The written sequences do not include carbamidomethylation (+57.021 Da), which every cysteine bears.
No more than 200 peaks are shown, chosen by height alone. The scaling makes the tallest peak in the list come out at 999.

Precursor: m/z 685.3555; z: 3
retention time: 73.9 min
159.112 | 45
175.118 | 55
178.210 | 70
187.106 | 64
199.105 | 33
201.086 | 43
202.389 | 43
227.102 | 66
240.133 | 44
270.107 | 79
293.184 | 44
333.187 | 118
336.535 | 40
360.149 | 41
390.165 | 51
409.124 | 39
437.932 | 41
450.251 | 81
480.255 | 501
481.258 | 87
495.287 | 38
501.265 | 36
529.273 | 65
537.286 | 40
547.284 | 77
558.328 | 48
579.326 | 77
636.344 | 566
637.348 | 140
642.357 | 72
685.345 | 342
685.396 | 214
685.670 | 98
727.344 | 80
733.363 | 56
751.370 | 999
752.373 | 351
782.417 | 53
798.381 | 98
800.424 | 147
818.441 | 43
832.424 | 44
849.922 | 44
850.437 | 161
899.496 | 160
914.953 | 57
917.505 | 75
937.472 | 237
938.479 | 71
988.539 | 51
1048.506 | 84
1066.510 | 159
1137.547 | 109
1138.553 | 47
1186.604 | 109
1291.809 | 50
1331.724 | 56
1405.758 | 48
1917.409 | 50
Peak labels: 159.112 -> int SV-CO, 175.118 -> y1, 187.106 -> int SV, 201.086 -> int AE, 333.187 -> y3, 480.255 -> y4, 481.258 -> y4 M+1, 529.273 -> b6-H2O, 547.284 -> b6, 579.326 -> y5, 636.344 -> y6, 637.348 -> y6 M+1, 642.357 -> b7-H2O, 733.363 -> y7-H2O, 751.370 -> y7, 752.373 -> y7 M+1, 800.424 -> b9-H2O, 818.441 -> b9, 832.424 -> y8-H2O, 850.437 -> y8, 899.496 -> b10-H2O, 917.505 -> b10, 937.472 -> y9, 938.479 -> y9 M+1, 988.539 -> b11, 1048.506 -> y10-H2O, 1066.510 -> y10, 1137.547 -> y11, 1138.553 -> y11 M+1, 1186.604 -> b13-H2O
What it could be:
#1 LGFTGALGTVAESVDGVFTGR | 99%
PTMs: none
Chemical formula: C91H144N24O30
Share of listed intensity explained: 70%
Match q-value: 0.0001

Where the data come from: Taxon: Mycolicibacterium smegmatis. Peptides were generated by digestion with trypsin. Tandem mass spectra were obtained on Orbitrap Fusion Lumos by means of HCD fragmentation.